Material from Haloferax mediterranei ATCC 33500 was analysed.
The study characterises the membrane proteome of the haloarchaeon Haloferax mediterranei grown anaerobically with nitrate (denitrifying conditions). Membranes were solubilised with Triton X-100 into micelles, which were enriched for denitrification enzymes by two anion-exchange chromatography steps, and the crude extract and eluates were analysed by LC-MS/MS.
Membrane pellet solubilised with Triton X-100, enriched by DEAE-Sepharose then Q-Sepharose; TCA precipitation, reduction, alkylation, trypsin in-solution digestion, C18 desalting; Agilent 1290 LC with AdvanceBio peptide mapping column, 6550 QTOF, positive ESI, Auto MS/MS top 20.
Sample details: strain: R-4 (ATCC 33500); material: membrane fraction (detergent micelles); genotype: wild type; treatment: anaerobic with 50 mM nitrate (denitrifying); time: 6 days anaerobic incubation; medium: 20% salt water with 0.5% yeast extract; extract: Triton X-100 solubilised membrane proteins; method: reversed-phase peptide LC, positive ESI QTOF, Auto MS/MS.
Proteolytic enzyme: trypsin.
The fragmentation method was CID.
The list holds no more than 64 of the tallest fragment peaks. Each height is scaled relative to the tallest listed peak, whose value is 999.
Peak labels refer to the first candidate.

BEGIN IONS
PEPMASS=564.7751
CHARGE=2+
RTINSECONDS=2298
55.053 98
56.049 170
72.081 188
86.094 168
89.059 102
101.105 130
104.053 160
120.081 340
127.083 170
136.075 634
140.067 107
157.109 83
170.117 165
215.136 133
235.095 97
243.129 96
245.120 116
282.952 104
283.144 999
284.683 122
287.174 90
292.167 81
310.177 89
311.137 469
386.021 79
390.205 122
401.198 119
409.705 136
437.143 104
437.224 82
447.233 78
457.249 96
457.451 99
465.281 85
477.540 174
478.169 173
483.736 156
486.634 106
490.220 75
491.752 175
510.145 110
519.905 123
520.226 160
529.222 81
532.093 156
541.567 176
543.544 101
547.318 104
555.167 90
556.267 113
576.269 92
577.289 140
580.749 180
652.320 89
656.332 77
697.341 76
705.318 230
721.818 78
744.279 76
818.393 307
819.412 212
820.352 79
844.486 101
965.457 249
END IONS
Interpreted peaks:
310.177,y2+ +YK
447.233,y3+ +H
576.269,y4+ +E
705.318,y5+ +E
818.393,y6+ +I
409.705,y6++
965.457,y7+ +F
311.137,b2+ +YF
401.198,y6-NH3++
283.144,a2+
556.267,precursor-NH3++
86.094,immonium L/I
101.105,immonium K
120.081,immonium F
136.075,immonium Y
Matches:
1. YFIEEHYK (prob. 0.99)
PTMs: none | Monoisotopic mass: 1127.5288 Da | Matched intensity: 42% | Bond coverage: 6 of 7 | Organism: Haloferax mediterranei | Measured neutral mass: 1127.536 Da